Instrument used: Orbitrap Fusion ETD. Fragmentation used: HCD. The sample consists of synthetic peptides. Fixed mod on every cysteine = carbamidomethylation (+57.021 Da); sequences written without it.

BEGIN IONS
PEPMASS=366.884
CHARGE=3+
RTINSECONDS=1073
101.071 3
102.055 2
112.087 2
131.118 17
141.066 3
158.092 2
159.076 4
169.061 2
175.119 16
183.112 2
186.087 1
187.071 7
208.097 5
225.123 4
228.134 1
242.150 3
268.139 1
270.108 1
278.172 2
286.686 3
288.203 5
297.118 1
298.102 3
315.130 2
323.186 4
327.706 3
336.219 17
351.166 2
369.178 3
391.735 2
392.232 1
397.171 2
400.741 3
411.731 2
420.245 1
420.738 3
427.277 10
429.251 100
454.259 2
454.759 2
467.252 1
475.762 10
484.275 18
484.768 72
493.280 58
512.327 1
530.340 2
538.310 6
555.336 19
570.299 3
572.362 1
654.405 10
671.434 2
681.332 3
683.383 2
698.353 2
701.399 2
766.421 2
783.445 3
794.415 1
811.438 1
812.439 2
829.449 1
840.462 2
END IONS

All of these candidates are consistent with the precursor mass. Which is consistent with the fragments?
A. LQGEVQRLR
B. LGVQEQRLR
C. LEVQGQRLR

Answer: A

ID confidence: 0.99
Peak assignments: 101.07 Imm-Q; 102.06 Imm-E; 112.09 Imm-R-17; 158.09 y1-17; 159.08 int. GE-28; 169.06 int. GE-18; 175.12 y1; 186.09 int. QG; 187.07 int. GE; 225.12 b2-17; 228.13 int. VQ; 242.15 b2; 278.17 y4-17^2+; 286.69 y4^2+; 288.20 y2; 297.12 int. QGE-18; 315.13 int. QGE; 327.71 y5-17^2+; 336.22 y5^2+; 391.74 y6-18^2+; 392.23 y6-18^2+ 13C; 400.74 y6^2+; 420.25 y7-18^2+; 420.74 y7-17^2+; 427.28 y3-17; 429.25 y7^2+; 484.28 y8-18^2+; 484.77 y8-17^2+; 493.28 y8^2+; 555.34 y4-17; 572.36 y4; 654.41 y5-17; 671.43 y5; 783.45 y6-17; 794.42 b7-17; 811.44 b7; 840.46 y7-17